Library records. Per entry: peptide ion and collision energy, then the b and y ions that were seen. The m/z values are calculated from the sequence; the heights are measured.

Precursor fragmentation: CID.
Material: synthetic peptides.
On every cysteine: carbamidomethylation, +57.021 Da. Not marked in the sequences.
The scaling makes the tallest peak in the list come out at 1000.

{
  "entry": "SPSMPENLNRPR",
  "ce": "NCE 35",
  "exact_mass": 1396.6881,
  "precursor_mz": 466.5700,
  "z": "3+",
  "productMz": [136.5895,175.1190,185.0921,271.6615,272.1241,272.1717,328.2036,385.2250,403.1646,428.2728,498.2727,542.3157,563.7691,563.7929,607.3090,612.2955,629.2599,655.3998,655.8353,743.3029,769.4427,898.4854],
  "height": [2,4,123,2,28,28,4,114,49,8,583,4,218,218,1000,13,6,38,38,2,3,1],
  "annotation": ["y2 2+","y1","b2","y4 2+","b3","y2","y5 2+","y6 2+","b4","y3","y8 2+","y4","b10 2+","y9 2+","y10 2+","b11 2+","b6","y5","y11 2+","b7","y6","y7"]
}

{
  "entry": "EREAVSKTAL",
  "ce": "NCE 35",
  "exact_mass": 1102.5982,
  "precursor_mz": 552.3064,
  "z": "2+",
  "productMz": [203.1390,260.1605,286.1510,293.1532,304.1867,345.2133,400.7167,409.7346,415.1936,432.2816,451.2405,486.2307,486.7591,487.7851,519.3137,585.2991,618.3821,672.3311,689.4192,800.4261,818.4618,901.4738,972.5109,974.5629],
  "height": [37,2,131,2,90,2,81,30,47,55,692,62,819,605,172,625,23,263,154,1000,46,47,8,1],
  "annotation": ["y2","y5 2+","b2","b5 2+","y3","y7 2+","b7 2+","y8 2+","b3","y4","b8 2+","b4","b9 2+","y9 2+","y5","b5","y6","b6","y7","b7","y8","b8","b9","y9"]
}

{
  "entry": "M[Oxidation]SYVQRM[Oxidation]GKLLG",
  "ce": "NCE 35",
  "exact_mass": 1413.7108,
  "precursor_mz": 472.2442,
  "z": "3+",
  "productMz": [189.1234,215.6548,235.0747,244.1656,302.2074,391.1867,395.7338,398.1380,430.3024,459.7631,487.3239,493.2151,497.2065,509.2973,557.2626,590.8290,613.8046,625.2650,634.3450,634.3593,781.3661,790.4604,918.5189,928.4016,985.4230],
  "height": [35,8,124,15,18,56,178,195,73,479,30,21,48,713,43,1000,35,127,502,502,19,3,2,2,3],
  "annotation": ["y2","y4 2+","b2","y5 2+","y3","b6 2+","y7 2+","b3","y4","y8 2+","y5","b8 2+","b4","y9 2+","b9 2+","y10 2+","b10 2+","b5","y11 2+","y6","b6","y7","y8","b7","b8"]
}

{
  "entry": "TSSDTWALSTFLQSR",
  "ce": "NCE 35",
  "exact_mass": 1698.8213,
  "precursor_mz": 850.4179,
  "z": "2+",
  "productMz": [262.1510,276.1190,390.2096,391.1460,476.2665,492.1936,503.2936,604.8248,650.3621,655.3486,678.2729,749.3101,751.4097,756.3781,799.8941,838.4418,862.3941,949.4261,951.5258,1022.5629,1050.4739,1197.5422,1208.6422,1309.6899,1310.6263,1424.7168,1438.6849,1511.7489,1525.7169],
  "height": [73,1,160,54,2,43,280,6,406,9,130,156,399,56,19,1000,158,86,624,667,54,70,270,63,129,16,105,17,29],
  "annotation": ["y2","b3","y3","b4","y8 2+","b5","y4","y10 2+","y5","y11 2+","b6","b7","y6","y13 2+","y14 2+","y7","b8","b9","y8","y9","b10","b11","y10","y11","b12","y12","b13","y13","b14"]
}

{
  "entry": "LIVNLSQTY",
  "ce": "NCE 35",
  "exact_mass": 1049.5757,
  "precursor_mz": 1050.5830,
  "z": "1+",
  "productMz": [326.2438,411.1874,440.2867,498.2195,553.3708,611.3035,640.4028,725.3464,768.4614,824.4149,869.5091,937.4989],
  "height": [11,51,131,54,363,264,251,449,453,367,1000,7],
  "annotation": ["b3","y3","b4","y4","b5","y5","b6","y6","b7","y7","b8","y8"]
}

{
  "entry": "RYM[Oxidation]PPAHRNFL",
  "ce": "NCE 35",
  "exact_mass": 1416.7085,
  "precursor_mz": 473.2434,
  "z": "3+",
  "productMz": [132.1019,160.5895,234.1072,275.1608,279.1703,282.6336,320.1717,331.1600,343.6903,366.6785,393.2133,427.7352,467.2071,476.2616,513.2585,549.3143,564.2599,570.2800,631.3110,643.8142,661.3126,686.3733,732.3497,757.4104,854.4631,869.4087,951.5159],
  "height": [1,1,317,13,98,60,108,67,666,38,65,165,1000,62,173,407,37,573,51,372,10,753,222,317,190,8,84],
  "annotation": ["y1","b2 2+","b3 2+","y4 2+","y2","b4 2+","b2","b5 2+","y5 2+","b6 2+","y3","y7 2+","b3","y8 2+","b8 2+","y4","b4","b9 2+","y10 2+","b10 2+","b5","y5","b6","y6","y7","b7","y8"]
}

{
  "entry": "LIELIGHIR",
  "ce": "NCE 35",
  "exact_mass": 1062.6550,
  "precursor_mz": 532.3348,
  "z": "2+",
  "productMz": [175.1190,227.1754,241.6453,288.2030,298.1874,354.7294,356.2180,419.2507,425.2619,445.2789,469.3021,475.7927,482.2834,582.3861,595.3674,639.4076,708.4515,776.4665,837.4941,889.5505,950.5782],
  "height": [265,224,8,642,23,43,294,426,160,6,397,243,1000,111,599,51,396,239,844,310,19],
  "annotation": ["y1","b2","y4 2+","y2","y5 2+","y6 2+","b3","y7 2+","y3","b8 2+","b4","y8 2+","y4","b5","y5","b6","y6","b7","y7","b8","y8"]
}

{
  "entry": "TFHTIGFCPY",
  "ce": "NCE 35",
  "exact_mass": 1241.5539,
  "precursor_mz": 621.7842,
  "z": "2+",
  "productMz": [182.0812,249.1234,279.1339,329.1714,386.1823,439.1646,482.7209,487.2299,531.2473,571.2604,586.2330,600.3140,643.2545,657.3355,756.3385,804.4039,857.3862,964.4346,994.4451,1061.4873],
  "height": [25,7,760,12,23,445,33,42,161,9,31,121,40,42,25,431,19,1000,24,27],
  "annotation": ["y1","b2","y2","b6 2+","b3","y3","b8 2+","b4","b9 2+","y9 2+","y4","b5","y5","b6","y6","b7","y7","b8","y8","b9"]
}

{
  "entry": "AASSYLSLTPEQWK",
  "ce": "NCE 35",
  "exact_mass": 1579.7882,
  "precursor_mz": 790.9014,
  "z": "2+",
  "productMz": [230.1135,317.1456,333.1921,451.2425,461.2507,480.2089,494.7585,551.3006,590.2933,593.2930,632.8323,676.3483,680.3250,687.3461,719.8643,755.3828,788.3937,793.4091,894.4567,901.4778,988.5098,991.5095,1101.5939,1120.5521,1248.6107,1264.6572,1351.6892,1434.6899,1438.7213],
  "height": [1,4,57,7,75,40,6,3,61,104,3,15,63,1000,18,9,1,4,281,199,458,8,227,26,58,30,9,50,4],
  "annotation": ["b3","b4","y2","y7 2+","y3","b5","y8 2+","y9 2+","y4","b6","y10 2+","y11 2+","b7","y5","y12 2+","y13 2+","y6","b8","b9","y7","y8","b10","y9","b11","b12","y10","y11","b13","y12"]
}

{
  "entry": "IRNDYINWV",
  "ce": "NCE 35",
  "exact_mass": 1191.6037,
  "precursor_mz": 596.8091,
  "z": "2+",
  "productMz": [250.1348,270.1924,304.1656,384.2354,388.2085,418.2085,445.2299,499.2623,531.2925,538.2696,540.2671,662.3256,694.3559,775.4097,809.3828,889.4526,923.4258,1075.5320,1079.5269],
  "height": [3,21,138,40,4,117,24,36,83,1000,31,104,13,355,2,380,17,51,1],
  "annotation": ["b4 2+","b2","y2","b3","b6 2+","y3","b7 2+","b4","y4","b8 2+","y8 2+","b5","y5","b6","y6","b7","y7","b8","y8"]
}